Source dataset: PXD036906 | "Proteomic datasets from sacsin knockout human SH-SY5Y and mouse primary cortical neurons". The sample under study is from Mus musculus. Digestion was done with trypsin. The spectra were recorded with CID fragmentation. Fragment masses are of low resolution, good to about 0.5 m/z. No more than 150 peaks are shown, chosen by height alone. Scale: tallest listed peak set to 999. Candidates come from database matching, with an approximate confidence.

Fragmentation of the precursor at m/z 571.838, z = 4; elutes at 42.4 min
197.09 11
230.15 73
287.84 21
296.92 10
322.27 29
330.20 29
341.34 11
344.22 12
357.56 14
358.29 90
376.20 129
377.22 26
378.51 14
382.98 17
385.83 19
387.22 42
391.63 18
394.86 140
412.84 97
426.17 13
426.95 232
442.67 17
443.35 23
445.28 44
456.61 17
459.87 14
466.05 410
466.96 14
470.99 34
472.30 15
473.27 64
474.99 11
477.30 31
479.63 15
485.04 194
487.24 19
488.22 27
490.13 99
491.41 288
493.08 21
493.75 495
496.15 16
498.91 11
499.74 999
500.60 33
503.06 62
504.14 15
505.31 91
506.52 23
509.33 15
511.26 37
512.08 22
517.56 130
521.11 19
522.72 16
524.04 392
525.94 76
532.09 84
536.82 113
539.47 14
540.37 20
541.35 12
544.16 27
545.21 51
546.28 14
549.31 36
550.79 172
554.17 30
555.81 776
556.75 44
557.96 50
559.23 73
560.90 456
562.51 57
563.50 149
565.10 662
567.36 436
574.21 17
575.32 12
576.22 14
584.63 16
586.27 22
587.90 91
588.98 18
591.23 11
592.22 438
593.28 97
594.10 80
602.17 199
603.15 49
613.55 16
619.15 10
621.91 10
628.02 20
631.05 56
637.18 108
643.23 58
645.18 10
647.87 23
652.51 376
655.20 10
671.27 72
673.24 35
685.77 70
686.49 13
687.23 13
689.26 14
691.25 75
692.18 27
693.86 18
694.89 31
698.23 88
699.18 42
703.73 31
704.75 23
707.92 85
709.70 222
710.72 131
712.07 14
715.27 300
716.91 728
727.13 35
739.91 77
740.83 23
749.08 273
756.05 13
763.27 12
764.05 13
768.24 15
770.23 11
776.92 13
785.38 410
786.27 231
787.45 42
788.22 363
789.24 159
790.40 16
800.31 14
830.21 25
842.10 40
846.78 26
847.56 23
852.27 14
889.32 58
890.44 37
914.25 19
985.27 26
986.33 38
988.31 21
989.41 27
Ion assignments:
- 499.74: b8(3+)
- 716.91: y8(2+)
- 565.10: b10(3+)
- 592.22: y3
- 567.36: prec-H2O(4+)
- 466.05: b7(3+)
- 785.38: y9(2+)
- 524.04: y9(3+)
- 788.22: y5
- 715.27: b4
- 749.08: b8(2+)
- 426.95: b5(2+)
- 602.17: b3
- 485.04: b2-H2O
- 789.24: y5 M+1
- 394.86: y5(2+)
- 376.20: y1
- 637.18: b12(3+)
- 593.28: y3 M+1
- 505.31: y2
- 358.29: b4(2+) or y1-H2O
- 698.23: b7(2+)
- 707.92: y8-H2O(2+)
- 532.09: b9(3+)
- 691.25: y4
- 503.06: b2
- 889.32: y6
- 603.15: b3 M+1
- 445.28: y6(2+)
- 692.18: y4 M+1
- 377.22: y1 M+1
- 504.14: b2 M+1
Candidates, best first:
1) (+229.16)-LC(+57.02)VLHE(+57.02)K(+229.16)TPVSEK(+229.16): uncertain
2) (+229.16)-LC(+57.02)VLH(+57.02)EK(+229.16)TPVSEK(+229.16): outside chance
The site of the modification is ambiguous.
Source protein: Albumin (ALB, P02769); Neutral mass: 2283.323 Da